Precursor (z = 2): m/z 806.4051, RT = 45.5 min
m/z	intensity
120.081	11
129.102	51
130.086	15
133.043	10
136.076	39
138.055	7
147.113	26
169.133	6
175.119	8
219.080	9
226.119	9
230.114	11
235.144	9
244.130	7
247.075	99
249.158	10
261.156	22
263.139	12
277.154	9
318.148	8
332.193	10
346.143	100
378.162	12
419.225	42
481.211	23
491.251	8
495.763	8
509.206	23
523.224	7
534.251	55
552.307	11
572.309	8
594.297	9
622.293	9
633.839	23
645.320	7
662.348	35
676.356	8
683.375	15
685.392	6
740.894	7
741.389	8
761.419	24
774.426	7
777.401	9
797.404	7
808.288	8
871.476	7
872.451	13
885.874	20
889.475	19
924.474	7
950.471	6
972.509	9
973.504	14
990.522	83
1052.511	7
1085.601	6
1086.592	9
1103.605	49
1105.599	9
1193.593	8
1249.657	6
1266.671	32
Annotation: y1 at 147.113, y2 at 261.156, y3 at 332.193, y4 at 419.225, y5 at 534.251, y6 at 662.348, y7 at 761.419, y8 at 889.475, y9 at 990.522, y9^2 at 495.763, y10 at 1103.605, y10^2 at 552.307, y11 at 1266.671, y11^2 at 633.839, y12^2 at 683.375, b2 at 247.075, b3 at 346.143, b4 at 509.206, b5 at 622.293, b8 at 950.471, b10 at 1193.593, y1-H2O at 129.102, y1-NH3 at 130.086, y2-NH3 at 244.130, y6-NH3 at 645.320, y8-NH3 at 872.451, y9-H2O at 972.509, y9-NH3 at 973.504, y10-H2O at 1085.601, a2 at 219.080, a3 at 318.148, a4 at 481.211, a5 at 594.297, precursor-H2O^2 at 797.404, internal TQ at 230.114, internal VY-CO at 235.144, internal YL-CO at 249.158, internal VY at 263.139, internal YL at 277.154, internal DVYL at 491.251, Y immonium at 136.076
Best hit: MDVYLTQVKDSANK (prob. 99%)
Mods: none
Molecular formula: C69H114N18O24S
Theoretical neutral mass: 1610.7974 Da
Backbone bonds with an ion: 12 of 13
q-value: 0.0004
Source protein: Apolipoprotein A-I (LOC127362115, A0A8P4GDQ8)
Taxon: Dicentrarchus labrax
Stretches of unproven order: M1-D2

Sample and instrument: The biological material was derived from Dicentrarchus labrax. Conditions of this sample: material: blood serum. The proteins were cleaved with trypsin. The peptides were measured on Orbitrap Exploris 480.